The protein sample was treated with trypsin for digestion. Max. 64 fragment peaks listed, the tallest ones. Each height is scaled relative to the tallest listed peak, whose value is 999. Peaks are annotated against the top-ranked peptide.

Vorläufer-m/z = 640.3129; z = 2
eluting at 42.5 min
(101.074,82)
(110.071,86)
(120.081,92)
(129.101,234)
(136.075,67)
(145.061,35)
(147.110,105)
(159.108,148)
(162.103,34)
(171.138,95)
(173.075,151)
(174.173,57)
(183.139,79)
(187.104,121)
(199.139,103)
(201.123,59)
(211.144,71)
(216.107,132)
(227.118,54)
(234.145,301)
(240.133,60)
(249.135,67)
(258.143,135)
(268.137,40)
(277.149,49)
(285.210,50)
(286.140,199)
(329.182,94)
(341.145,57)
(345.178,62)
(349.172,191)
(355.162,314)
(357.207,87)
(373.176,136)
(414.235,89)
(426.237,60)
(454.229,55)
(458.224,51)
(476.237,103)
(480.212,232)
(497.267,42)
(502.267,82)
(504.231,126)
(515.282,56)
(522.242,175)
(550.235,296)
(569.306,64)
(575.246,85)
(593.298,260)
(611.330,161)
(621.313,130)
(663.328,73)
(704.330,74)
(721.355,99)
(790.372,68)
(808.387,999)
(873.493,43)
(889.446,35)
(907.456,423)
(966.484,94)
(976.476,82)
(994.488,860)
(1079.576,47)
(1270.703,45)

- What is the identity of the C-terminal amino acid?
  That is lysine (K).

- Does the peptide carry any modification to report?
  No, there is none to report.

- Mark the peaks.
  - y2+, 234.145
- y3+, 349.172
- y4+, 480.212
- y5+, 593.298
- y6+, 721.355
- y7+, 808.387
- y8+, 907.456
- y8++, 454.229
- y9+, 994.488
- b3+, 286.140
- b4+, 373.176
- y1-H2O+, 129.101
- y6-NH3+, 704.330
- y7-H2O+, 790.372
- y8-H2O+, 889.446
- y9-H2O+, 976.476
- b4-H2O+, 355.162
- a2+, 145.061
- a3+, 258.143
- a4+, 345.178
- int(LS), 201.123
- int(SQL), 329.182

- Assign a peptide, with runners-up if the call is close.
  DGLSVSQLMDSK
How sure: 99%

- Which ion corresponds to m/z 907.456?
  The ion observed at m/z 907.456 is y8+. It represents the last 8 residues (VSQLMDSK), charge 1+.

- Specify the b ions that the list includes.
  b3 and b4.

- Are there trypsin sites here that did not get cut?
  There are none.